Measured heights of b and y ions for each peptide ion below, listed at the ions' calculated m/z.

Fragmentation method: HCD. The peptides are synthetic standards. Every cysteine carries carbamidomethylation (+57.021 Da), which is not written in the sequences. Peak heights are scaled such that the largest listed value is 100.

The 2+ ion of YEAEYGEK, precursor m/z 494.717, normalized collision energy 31
147.113 4 y1
276.155 3 y2
293.113 32 b2
333.177 14 y3
364.150 5 b3
493.193 1 b4
496.240 23 y4
625.283 11 y5
696.320 100 y6
825.362 36 y7

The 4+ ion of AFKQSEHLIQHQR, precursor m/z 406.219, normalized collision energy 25
175.119 6 y1
219.113 10 b2
220.622 8 y3++
284.651 2 y4++
303.178 21 y2
311.179 14 y7+++
341.193 9 y5++
346.174 1 b6++
347.208 1 b3
352.194 1 b9+++
354.193 1 y8+++
383.204 5 y9+++
397.735 19 y6++
414.704 9 b7++
425.890 6 y10+++
440.236 23 y3
440.567 3 b11+++
466.265 22 y7++
468.588 100 y11+++
471.246 7 b8++
475.266 2 b4
517.611 43 y12+++
527.788 5 b9++
530.786 2 y8++
562.298 2 b5
568.295 23 y4
574.302 16 y9++
591.817 4 b10++
638.331 21 y10++
660.346 1 b11++
681.379 14 y5
691.341 3 b6
702.379 2 y11++
724.376 1 b12++
794.463 4 y6
828.400 1 b7
931.522 1 y7
941.484 1 b8
1054.568 1 b9

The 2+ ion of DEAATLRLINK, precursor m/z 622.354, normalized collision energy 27
147.113 29 y1
245.077 93 b2
261.156 78 y2
316.114 70 b3
374.240 12 y3
379.196 8 b7++
387.151 21 b4
429.282 7 y7++
435.738 3 b8++
464.801 19 y8++
487.324 10 y4
488.199 9 b5
492.280 2 b9++
500.319 100 y9++
549.301 2 b10++
564.840 67 y10++
643.425 18 y5
756.509 28 y6
757.384 12 b7
857.557 60 y7
870.468 24 b8
928.594 53 y8
983.552 88 b9
999.631 45 y9
1097.595 41 b10

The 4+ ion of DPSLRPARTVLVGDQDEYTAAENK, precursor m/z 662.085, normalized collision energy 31
131.081 10 y2++
147.113 54 y1
213.087 27 b2
261.156 34 y2
390.198 11 y3
461.235 44 y4
493.276 9 b14+++
532.273 59 y5
603.851 10 b11++
633.320 86 y6
653.385 34 b12++
681.896 100 b13++
739.410 77 b14++
796.384 67 y7
803.439 93 b15++
826.394 13 y15++
860.952 64 b16++
925.474 76 b17++

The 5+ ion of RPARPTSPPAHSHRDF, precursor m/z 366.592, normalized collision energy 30
166.086 14 y1
241.153 15 b4++
254.161 3 b2
287.640 2 y4++
289.680 2 b5++
322.823 2 y8+++
325.198 5 b3
331.156 3 y5++
340.204 32 b6++
355.174 3 y9+++
383.720 100 b7++
399.686 38 y6++
435.204 22 y7++
437.214 7 y3
483.731 50 y8++
532.257 9 y9++
574.273 16 y4
661.305 52 y5
679.400 5 b6
798.364 15 y6
869.401 11 y7
966.454 3 y8

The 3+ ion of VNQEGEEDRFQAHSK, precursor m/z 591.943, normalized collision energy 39
147.113 37 y1
214.119 50 b2
234.145 100 y2
342.177 12 b3
371.204 47 y3
437.238 14 y7++
442.241 20 y4
471.220 2 b4
494.752 17 y8++
559.273 21 y9++
623.794 10 y10++
652.305 66 y11++
657.284 3 b6
716.826 27 y12++
780.856 9 y13++
837.877 10 y14++
873.469 11 y7
988.496 6 y8
1117.538 4 y9
1246.581 3 y10
1303.603 13 y11
1432.645 7 y12

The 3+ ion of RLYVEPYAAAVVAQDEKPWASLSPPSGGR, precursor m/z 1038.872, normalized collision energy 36
175.119 7 y1
232.140 1 y2
285.653 1 y6++
289.162 4 y3
331.187 1 b5++
376.194 2 y4
379.713 10 b6++
433.256 2 b3
461.245 9 b7++
473.247 8 y5
496.764 35 b8++
532.282 29 b9++
567.801 14 b10++
570.299 56 y6
606.312 2 y12++
617.335 3 b11++
657.331 25 y7
661.367 39 b5
670.359 3 y13++
758.420 3 b6
770.416 12 y8
857.448 25 y9
921.483 15 b7
928.485 26 y10
992.520 16 b8
1001.026 3 b18++
1063.557 15 b9
1097.566 1 y22++
1114.564 14 y11
1134.594 33 b10
1211.617 100 y12
1233.663 18 b11
1332.731 9 b12
1339.712 6 y13
1403.768 7 b13
1468.754 5 y14
1470.748 2 b28++
1531.827 3 b14
1583.781 4 y15
1646.854 13 b15
1711.840 2 y16
1775.896 4 b16
1782.877 4 y17
1881.945 2 y18
1903.991 2 b17

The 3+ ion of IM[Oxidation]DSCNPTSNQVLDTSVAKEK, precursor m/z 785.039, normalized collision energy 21
147.113 2 y1
261.127 37 b2
276.155 2 y2
376.154 11 b3
381.721 11 y7++
404.250 2 y3
439.235 2 y8++
463.186 9 b4
475.287 3 y4
495.777 5 y9++
545.311 2 y10++
574.356 1 y5
609.340 2 y11++
623.216 4 b5
661.388 3 y6
666.362 4 y12++
709.878 5 y13++
737.259 17 b6
760.402 3 y14++
762.436 8 y7
808.928 51 y15++
834.312 1 b7
865.950 18 y16++
877.463 9 y8
935.360 3 b8
945.965 18 y17++
989.481 16 y18++
990.547 21 y9
1022.392 1 b9
1039.480 2 b19++
1046.994 100 y19++
1089.615 6 y10
1104.001 2 b20++
1120.512 11 y20++
1136.435 1 b10
1217.674 1 y11
1264.493 2 b11
1331.717 1 y12
1363.562 2 b12
1418.749 1 y13
1591.673 2 b14